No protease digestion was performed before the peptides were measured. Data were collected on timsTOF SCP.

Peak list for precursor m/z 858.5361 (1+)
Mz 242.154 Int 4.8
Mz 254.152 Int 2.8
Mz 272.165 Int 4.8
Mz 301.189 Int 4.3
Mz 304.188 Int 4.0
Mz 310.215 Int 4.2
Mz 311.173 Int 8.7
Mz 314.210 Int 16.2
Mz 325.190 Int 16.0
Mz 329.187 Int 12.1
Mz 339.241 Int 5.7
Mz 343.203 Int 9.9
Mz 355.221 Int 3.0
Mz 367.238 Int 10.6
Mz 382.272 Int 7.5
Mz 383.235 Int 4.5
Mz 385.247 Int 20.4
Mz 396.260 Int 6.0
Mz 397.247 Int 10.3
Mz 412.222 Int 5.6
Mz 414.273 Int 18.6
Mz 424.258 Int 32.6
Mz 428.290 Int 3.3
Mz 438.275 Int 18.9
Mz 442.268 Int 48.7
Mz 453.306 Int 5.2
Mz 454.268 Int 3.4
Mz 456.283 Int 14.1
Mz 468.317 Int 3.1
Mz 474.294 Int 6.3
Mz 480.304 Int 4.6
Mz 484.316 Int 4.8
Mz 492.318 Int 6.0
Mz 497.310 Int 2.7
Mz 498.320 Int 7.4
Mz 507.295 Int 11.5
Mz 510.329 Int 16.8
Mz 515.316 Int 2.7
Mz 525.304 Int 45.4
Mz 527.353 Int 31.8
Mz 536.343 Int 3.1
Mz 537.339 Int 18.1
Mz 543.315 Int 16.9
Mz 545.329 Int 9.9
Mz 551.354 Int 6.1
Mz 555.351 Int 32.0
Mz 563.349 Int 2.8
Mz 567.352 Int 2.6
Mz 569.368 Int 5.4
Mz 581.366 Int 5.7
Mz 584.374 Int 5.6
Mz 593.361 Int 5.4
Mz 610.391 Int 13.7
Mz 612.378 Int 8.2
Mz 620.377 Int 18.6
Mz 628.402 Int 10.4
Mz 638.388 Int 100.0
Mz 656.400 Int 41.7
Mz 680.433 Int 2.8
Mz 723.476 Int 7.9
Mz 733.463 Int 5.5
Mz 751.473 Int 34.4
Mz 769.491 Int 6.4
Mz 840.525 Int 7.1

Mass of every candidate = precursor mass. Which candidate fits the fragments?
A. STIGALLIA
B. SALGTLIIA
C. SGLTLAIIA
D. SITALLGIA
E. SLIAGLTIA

SLIAGLTIA, option E.

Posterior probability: 98%
Peaks accounted for:
242.15  int. IAG
254.15  int. GLT-18
272.17  int. GLT
304.19  y3
314.21  b3
343.20  int. AGLT
367.24  b4-18
385.25  b4
414.27  a5
424.26  b5-18
442.27  b5
456.28  y5-18
474.29  y5
527.35  a6
537.34  b6-18
545.33  y6
555.35  b6
628.40  a7
638.39  b7-18
656.40  b7
751.47  b8-18
769.49  b8
840.53  parent-18